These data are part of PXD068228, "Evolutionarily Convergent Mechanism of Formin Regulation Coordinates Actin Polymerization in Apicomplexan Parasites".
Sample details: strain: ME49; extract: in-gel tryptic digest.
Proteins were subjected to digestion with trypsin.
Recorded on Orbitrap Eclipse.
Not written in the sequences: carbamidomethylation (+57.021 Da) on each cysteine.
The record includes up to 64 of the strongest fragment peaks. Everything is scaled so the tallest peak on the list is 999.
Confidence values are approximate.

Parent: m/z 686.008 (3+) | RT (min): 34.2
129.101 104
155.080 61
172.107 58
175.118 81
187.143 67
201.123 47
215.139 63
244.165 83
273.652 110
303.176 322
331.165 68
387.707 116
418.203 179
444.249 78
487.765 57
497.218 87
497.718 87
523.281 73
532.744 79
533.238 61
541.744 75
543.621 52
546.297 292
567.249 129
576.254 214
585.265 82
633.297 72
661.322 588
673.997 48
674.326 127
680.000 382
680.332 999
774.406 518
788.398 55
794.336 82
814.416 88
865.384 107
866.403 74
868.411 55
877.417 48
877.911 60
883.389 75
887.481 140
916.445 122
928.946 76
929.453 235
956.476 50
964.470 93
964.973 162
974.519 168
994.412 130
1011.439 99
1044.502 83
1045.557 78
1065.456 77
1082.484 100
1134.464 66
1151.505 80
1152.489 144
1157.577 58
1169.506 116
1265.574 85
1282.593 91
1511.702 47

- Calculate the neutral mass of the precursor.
  The neutral mass is 2055.002 Da, from (m/z − 1.00728) × 3.

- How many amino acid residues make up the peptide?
  19 amino acid residues.

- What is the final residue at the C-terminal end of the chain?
  The residue is arginine (R).

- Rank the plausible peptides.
  QANDRPEAEASLLDKDAGR - secure, 99%

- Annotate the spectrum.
    175.118 y1
  303.176 y3
  418.203 y4
  546.297 y5
  273.652 y5++
  661.322 y6
  331.165 y6++
  774.406 y7
  387.707 y7++
  887.481 y8
  444.249 y8++
  974.519 y9
  487.765 y9++
  1045.557 y10
  523.281 y10++
  814.416 y15++
  928.946 y17++
  964.470 y18++
  585.265 b5
  1011.439 b9
  1082.484 b10
  541.744 b10++
  1169.506 b11
  1282.593 b12
  877.417 b16++
  1157.577 y11-NH3
  794.336 b7-NH3
  865.384 b8-NH3
  994.412 b9-NH3
  497.218 b9-H2O++
  497.718 b9-NH3++
  1065.456 b10-NH3
  532.744 b10-H2O++
  1151.505 b11-H2O
  1152.489 b11-NH3
  576.254 b11-H2O++
  1265.574 b12-NH3
  868.411 b16-H2O++
  172.107 a2
  680.000 precursor-H2O+++
  680.332 precursor-NH3+++
  201.123 SL internal
  877.911 b16++ iso1
  964.973 y18++ iso1

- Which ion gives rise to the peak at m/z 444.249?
  The annotation at m/z 444.249 is y8++, which stands for the last 8 residues (LLDKDAGR), charge 2+.

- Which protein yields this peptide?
  Rhoptry protein ROP14 (ROP14, A0A125YXB1), residues 414 to 432.